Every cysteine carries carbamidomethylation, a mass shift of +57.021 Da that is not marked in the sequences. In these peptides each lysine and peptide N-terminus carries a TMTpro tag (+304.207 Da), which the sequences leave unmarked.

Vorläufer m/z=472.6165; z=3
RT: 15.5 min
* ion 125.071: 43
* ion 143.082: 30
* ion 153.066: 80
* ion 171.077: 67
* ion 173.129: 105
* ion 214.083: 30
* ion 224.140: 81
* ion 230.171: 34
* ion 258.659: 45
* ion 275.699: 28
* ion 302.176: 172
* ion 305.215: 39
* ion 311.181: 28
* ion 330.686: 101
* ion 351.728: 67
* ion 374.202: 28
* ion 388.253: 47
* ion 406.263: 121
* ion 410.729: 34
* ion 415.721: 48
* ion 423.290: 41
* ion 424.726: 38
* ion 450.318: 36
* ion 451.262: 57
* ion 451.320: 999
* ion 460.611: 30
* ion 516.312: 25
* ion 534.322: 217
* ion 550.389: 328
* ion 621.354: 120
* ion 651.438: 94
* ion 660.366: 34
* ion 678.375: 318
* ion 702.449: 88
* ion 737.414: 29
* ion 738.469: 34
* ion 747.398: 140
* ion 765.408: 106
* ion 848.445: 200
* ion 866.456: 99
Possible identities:
- TQSGSTVK (99%)
Modified residues: only the fixed ones; Precursor error: -0.0 ppm; Bonds covered: 7 of 7; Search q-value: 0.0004; Taxon: Achromobacter lyticus; Observed mass: 1414.828 Da; Cleavage: one end was not made by the enzyme
Peak identities: y1 (451.320) | y2 (550.389) | b4 (678.375) | b2 (534.322) | b6-H2O (848.445) | b5-H2O (747.398) | b1 (406.263) | b3 (621.354) | b5 (765.408) | b6 (866.456) | y3 (651.438) | intact tag (305.215) | b4-H2O (660.366) | y4 (738.469) | a5 (737.414) | y2(2+) (275.699) | b2-H2O (516.312)

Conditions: The sample comes from Mus musculus. The sample: extract: streptavidin-enriched biotinylated proteins; fraction: fraction 6. enzyme=trypsin. Fragmentation mode: HCD.